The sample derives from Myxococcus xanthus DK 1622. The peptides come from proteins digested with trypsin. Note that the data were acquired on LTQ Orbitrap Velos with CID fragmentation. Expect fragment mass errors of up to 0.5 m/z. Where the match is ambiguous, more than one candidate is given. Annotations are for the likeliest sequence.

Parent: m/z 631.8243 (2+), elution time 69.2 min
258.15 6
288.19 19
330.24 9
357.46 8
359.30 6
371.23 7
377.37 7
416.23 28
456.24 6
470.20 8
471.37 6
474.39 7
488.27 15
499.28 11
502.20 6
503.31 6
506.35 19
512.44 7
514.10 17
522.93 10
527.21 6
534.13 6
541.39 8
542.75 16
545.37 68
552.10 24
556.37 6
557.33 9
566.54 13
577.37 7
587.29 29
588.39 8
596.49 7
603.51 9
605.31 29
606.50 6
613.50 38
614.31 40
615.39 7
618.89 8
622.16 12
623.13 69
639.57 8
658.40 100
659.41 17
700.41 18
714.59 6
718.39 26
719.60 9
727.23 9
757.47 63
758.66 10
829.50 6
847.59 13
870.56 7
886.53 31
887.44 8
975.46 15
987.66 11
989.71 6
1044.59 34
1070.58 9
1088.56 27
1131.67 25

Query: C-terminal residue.
Arginine (R)

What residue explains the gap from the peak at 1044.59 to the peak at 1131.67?
The interval measures 87.08 and matches serine (S), residue mass 87.03.

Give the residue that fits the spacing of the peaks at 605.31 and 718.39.
It works out to 113.08, which fits leucine or isoleucine (L/I) (residue mass 113.08).

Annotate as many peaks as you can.
288.19  y2+ +IR
416.23  y3+ +Q
545.37  y4+ +E
658.40  y5+ +L
757.47  y6+ +V
886.53  y7+ +E
987.66  y8+ +T
1044.59  y9+ +G
522.93  y9++
1131.67  y10+ +S
566.54  y10++
506.35  b5+
605.31  b6+ +V
718.39  b7+ +L
975.46  b9+ +EQ
1088.56  b10+ +I
258.15  b3-H2O+
359.30  b4-H2O+
488.27  b5-H2O+
587.29  b6-H2O+
700.41  b7-H2O+
829.50  b8-H2O+
1070.58  b10-H2O+
577.37  a6+
623.13  precursor-H2O++
588.39  b6-H2O+ isotope
606.50  b6+ isotope
659.41  y5+ isotope
758.66  y6+ isotope
887.44  y7+ isotope

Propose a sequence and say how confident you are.
- MSGTEVLEQIR	99%